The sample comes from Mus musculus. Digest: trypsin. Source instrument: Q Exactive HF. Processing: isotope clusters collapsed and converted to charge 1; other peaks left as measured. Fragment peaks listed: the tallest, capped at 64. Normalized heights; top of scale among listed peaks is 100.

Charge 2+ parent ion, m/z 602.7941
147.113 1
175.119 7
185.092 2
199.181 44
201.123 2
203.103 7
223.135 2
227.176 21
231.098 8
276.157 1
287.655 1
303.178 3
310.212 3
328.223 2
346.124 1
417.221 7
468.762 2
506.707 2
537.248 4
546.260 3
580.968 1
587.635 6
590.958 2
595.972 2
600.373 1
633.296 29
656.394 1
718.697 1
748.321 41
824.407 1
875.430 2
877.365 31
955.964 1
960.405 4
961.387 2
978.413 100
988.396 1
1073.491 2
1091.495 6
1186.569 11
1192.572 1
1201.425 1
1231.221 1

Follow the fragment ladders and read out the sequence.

At charge 2+, a precursor m/z of 602.7941 gives a neutral mass of 1203.574 Da.

From the C-terminus, the y series, with water plus one proton (19.018) as its origin:
y1 175.119: +156.101 = R
y2 303.178: +128.059 = Q
y3 417.221: +114.043 = N
y4 546.260: +129.039 = E
y5 633.296: +87.036 = S
y6 748.321: +115.025 = D
y7 877.365: +129.044 = E
y8 978.413: +101.048 = T
y9 1091.495: +113.082 = L/I
MH+ minus the last y ion: 113.09 = L/I

b series, read from the N-terminus, beginning at a proton (1.007):
b2 227.176: +226.169 = maybe L/I + L/I
b3 328.223: +101.047 = T

The peptide that matches is LLTEDSENQR, with a calculated mass of 1203.573 Da. The steps do not tell L from I, so the letters chosen there are not shown by the ladders.

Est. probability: 0.99
Marked peaks: 175.12 -> y1 | 303.18 -> y2 | 417.22 -> y3 | 546.26 -> y4 | 633.30 -> y5 | 748.32 -> y6 | 877.37 -> y7 | 978.41 -> y8 | 1091.50 -> y9 | 227.18 -> b2 | 328.22 -> b3 | 960.41 -> y8-18 | 961.39 -> y8-17 | 1073.49 -> y9-18 | 537.25 -> y9-18^2 | 310.21 -> b3-18 | 199.18 -> a2 | 203.10 -> int. TE-28 | 231.10 -> int. TE | 346.12 -> int. TED